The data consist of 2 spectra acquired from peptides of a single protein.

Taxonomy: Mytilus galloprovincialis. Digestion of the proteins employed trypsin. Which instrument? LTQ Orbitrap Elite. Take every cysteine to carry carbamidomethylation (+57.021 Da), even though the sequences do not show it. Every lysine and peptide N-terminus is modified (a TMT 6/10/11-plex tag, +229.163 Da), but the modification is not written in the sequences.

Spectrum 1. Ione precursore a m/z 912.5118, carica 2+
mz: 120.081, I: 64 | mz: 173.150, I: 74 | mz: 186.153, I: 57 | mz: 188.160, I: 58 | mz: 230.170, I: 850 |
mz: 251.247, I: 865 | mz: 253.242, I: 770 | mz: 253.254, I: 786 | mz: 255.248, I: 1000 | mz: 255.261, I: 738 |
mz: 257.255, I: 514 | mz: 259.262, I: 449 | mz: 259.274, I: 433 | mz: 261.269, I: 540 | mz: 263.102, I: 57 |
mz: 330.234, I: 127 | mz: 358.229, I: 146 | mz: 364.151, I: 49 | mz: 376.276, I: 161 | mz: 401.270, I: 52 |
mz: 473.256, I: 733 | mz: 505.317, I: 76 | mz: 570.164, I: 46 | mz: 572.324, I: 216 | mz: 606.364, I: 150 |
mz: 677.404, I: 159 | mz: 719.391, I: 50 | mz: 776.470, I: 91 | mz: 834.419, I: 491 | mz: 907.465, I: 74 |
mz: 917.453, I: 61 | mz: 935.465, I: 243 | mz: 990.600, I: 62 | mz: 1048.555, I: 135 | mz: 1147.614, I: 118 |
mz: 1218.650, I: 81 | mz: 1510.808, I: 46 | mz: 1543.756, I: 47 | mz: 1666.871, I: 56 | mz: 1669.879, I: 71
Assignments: y1 = 376.276; y2 = 505.317; y3 = 606.364; y4 = 677.404; y5 = 776.470; y7 = 990.600; b1 = 358.229; b2 = 473.256; b3 = 572.324; b4 = 719.391; b5 = 834.419; b6 = 935.465; b7 = 1048.555; b8 = 1147.614; b9 = 1218.650; b6-H2O = 917.453; a1 = 330.234; a6 = 907.465; int(FDT) = 364.151; F immonium = 120.081; cleaved tag = 230.170
Match: QDVFDTLVATEK
How sure: 99%
Runners-up: none

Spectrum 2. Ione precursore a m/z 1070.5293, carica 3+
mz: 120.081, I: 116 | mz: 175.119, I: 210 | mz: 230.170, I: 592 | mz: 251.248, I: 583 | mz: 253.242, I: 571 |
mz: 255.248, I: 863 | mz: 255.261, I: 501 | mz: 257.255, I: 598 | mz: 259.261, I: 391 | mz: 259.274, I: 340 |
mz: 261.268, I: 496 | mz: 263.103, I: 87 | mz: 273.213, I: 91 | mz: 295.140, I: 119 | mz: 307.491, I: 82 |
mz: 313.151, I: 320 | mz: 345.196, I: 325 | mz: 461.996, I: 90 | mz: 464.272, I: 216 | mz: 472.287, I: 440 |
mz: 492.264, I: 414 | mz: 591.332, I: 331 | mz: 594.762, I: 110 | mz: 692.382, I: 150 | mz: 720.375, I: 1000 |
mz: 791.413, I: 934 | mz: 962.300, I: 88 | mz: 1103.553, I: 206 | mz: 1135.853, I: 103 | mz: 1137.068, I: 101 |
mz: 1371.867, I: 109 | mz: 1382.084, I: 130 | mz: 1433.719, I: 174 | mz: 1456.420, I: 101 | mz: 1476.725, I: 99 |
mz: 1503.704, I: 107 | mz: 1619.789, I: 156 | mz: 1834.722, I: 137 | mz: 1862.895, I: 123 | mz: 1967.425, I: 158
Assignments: y1 = 175.119; y4 = 472.287; y12 = 1862.895; b1 = 345.196; b2 = 492.264; b3 = 591.332; b4 = 720.375; b5 = 791.413; b8 = 1103.553; b11 = 1476.725; a2 = 464.272; a4 = 692.382; int(PSQ-H2O) = 295.140; int(PSQ) = 313.151; F immonium = 120.081; cleaved tag = 230.170
Match: DFVEAPSQMLENWCWEKEPLSR
How sure: 99%
Runners-up: none

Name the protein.
Patched 1 (MGAL_10B005736, A0A8B6DY98).